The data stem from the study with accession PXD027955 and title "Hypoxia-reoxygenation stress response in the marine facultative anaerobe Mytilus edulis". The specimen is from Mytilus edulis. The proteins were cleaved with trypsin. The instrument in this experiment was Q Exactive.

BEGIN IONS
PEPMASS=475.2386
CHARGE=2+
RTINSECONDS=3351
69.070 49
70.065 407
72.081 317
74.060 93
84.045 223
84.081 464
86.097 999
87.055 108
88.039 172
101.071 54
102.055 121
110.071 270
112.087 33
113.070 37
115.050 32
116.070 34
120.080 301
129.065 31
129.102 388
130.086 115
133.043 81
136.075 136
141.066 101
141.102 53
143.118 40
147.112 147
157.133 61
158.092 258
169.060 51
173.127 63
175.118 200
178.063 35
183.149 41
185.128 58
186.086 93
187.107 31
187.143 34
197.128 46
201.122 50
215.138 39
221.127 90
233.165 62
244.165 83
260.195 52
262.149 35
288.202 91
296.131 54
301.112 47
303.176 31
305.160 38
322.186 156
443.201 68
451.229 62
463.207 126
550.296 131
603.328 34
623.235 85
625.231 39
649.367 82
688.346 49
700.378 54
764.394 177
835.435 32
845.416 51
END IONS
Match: NADVVEFR - very high, 99%
Modifications: none | Elemental formula: C41H64N12O14 | Precursor mass error: -4.0 ppm | Share of listed intensity explained: 34% | Bond coverage: 7 of 7 | Source protein: Uncharacterized protein (MEDL_41028, A0A8S3T3R6) | Organism: Mytilus edulis | Residues whose order the peaks leave open: none
Interpreted peaks:
- y1, 175.12
- y2, 322.19
- y3, 451.23
- y4, 550.30
- y5, 649.37
- y6, 764.39
- y7, 835.44
- b2, 186.09
- b3, 301.11
- y2-17, 305.16
- b2-17, 169.06
- a1, 87.06
- a2, 158.09
- V immonium, 72.08
- E-18 immonium, 84.05
- D immonium, 88.04
- E immonium, 102.06
- R-17 immonium, 112.09
- F immonium, 120.08